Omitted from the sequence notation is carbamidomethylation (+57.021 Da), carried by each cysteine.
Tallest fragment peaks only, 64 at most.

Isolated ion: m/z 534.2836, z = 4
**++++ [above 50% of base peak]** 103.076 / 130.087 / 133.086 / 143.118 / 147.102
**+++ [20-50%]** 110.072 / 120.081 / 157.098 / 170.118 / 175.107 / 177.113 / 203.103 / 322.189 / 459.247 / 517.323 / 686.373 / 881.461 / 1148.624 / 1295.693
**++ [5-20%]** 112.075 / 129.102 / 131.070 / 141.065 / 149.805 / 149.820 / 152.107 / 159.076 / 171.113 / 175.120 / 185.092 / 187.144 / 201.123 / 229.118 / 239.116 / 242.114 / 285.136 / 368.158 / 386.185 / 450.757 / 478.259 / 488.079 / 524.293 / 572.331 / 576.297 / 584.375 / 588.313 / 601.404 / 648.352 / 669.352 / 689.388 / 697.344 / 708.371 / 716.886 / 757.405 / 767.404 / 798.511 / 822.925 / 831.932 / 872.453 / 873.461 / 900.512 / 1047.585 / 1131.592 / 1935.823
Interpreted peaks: immonium H = 110.072 | immonium F = 120.081 | a2 = 175.107 | y1 = 175.120 | b2-H2O = 185.092 | b2 = 203.103 | b3-H2O = 242.114 | y2 = 322.189 | internal-ETH = 368.158 | internal-THF = 386.185 | y6^2 = 450.757 | y3 = 459.247 | y10^3 = 478.259 | y7^2 = 524.293 | y4 = 572.331 | y9^2 = 648.352 | y5-NH3 = 669.352 | y5 = 686.373 | y10-NH3^2 = 708.371 | y10^2 = 716.886 | y11^2 = 767.404 | y12-H2O^2 = 822.925 | y12^2 = 831.932 | y13-H2O^2 = 872.453 | y13^2 = 881.461 | y6 = 900.512 | y7 = 1047.585 | y8-NH3 = 1131.592 | y8 = 1148.624 | y9 = 1295.693
Best match: TTGIVETHFTFK[+86.0368]NLHFR (very likely)
Precursor mass error: +2.1 ppm | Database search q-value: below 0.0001 | Precursor neutral mass: 2133.105 Da

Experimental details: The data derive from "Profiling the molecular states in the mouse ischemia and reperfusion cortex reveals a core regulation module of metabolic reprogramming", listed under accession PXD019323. The sample is from Mus musculus. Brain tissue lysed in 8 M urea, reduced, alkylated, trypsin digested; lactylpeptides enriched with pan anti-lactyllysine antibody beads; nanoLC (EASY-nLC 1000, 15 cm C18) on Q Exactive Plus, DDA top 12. Proteins were digested with trypsin. Tandem mass spectra were obtained on Q Exactive Plus by means of HCD fragmentation.